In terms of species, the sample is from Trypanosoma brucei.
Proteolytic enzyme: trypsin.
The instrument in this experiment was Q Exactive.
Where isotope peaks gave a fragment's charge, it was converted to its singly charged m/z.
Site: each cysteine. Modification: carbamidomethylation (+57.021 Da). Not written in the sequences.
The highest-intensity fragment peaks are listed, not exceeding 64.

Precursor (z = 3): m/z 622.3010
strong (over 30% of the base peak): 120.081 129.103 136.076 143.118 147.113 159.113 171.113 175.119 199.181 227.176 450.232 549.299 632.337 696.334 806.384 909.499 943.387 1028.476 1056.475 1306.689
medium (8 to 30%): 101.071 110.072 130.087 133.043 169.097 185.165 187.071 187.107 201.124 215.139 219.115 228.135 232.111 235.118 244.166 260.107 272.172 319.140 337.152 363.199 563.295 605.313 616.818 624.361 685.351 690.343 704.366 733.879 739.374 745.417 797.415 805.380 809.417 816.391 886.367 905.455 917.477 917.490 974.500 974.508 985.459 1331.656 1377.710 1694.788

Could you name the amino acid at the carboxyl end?
Arginine, i.e. R.

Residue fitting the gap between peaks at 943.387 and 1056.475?
The residue mass of leucine or isoleucine (L/I) is 113.084, which matches the gap of 113.088.

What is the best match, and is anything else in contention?
AVGFSHDDNLLM(+15.99)VSTSR - very high, 99%

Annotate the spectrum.
y1 (175.119) | y3 (363.199) | y4 (450.232) | y5 (549.299) | y6 (696.334) | y7 (809.417) | y15 (1694.788) | b2 (171.113) | b3 (228.135) | b9 (943.387) | b10 (1056.475) | y6-CH4SO (632.337) | y7-CH4SO (745.417) | a2 (143.118) | a10 (1028.476) | H immonium (110.072) | F immonium (120.081)